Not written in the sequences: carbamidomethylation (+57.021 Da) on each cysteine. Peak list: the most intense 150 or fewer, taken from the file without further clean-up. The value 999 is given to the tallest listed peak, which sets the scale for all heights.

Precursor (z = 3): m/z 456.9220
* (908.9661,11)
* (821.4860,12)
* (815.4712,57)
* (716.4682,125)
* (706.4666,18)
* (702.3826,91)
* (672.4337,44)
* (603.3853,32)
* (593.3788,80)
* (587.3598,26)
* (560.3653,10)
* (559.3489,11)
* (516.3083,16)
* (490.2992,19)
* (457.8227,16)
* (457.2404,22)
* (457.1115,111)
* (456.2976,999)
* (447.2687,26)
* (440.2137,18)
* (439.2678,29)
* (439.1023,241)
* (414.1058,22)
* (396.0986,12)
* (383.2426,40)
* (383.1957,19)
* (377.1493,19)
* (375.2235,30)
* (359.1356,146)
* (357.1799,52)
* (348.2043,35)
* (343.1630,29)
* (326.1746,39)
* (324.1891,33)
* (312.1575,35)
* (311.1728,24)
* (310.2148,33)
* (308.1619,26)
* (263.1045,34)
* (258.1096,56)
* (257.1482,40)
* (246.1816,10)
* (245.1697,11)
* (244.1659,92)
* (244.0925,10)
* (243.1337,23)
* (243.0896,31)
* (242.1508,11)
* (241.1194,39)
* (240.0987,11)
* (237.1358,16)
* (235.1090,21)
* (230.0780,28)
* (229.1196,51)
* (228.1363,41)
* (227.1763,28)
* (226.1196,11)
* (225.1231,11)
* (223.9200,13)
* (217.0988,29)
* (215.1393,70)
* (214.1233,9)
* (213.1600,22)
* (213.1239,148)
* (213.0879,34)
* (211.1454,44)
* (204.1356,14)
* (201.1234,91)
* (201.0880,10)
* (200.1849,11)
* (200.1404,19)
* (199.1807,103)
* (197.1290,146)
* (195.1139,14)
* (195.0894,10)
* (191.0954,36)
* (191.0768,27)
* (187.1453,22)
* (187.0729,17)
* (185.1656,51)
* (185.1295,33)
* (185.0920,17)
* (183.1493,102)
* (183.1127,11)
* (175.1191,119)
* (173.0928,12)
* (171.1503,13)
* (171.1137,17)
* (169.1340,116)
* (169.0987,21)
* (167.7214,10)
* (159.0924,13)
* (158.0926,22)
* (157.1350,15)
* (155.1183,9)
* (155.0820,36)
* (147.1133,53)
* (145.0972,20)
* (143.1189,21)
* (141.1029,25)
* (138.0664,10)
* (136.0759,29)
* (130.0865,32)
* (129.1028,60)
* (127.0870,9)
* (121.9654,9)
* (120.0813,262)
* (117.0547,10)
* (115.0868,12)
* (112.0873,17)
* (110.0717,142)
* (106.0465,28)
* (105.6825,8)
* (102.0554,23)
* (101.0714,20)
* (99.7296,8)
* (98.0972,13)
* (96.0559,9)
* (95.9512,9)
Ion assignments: 147.1133 = y1 +K | 246.1816 = y2 +V | 383.2426 = y3 +H | 593.3788 = y5 +PL | 706.4666 = y6 +L | 821.4860 = y7 +D | 263.1045 = b2 +FD | 129.1028 = y1-H2O | 130.0865 = y1-NH3 | 235.1090 = a2 | 110.0717 = imm. H | 120.0813 = imm. F
Peptide candidates: {"FDLTADLPLHVK": "high"}
Mods: none
Molecular formula: C64H101N15O18
Monoisotopic mass: 1367.7449 Da
Bonds covered: 7 of 11
Protein match: Tyrocidine synthase 3 (tycC3, A0ABY3YY77)
Location: 2157-2168
Organism: Streptomyces rimosus
Order not fixed by the main ion series: F1-D2, L3-A5, P8-L9

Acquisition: Derived from Streptomyces rimosus subsp. rimosus. The sample: material: cells. Peptides were produced with trypsin as the protease. Acquired on Q Exactive HF. These are deconvoluted peaks, so an ion of higher charge, the precursor included, can appear at its 1+ m/z.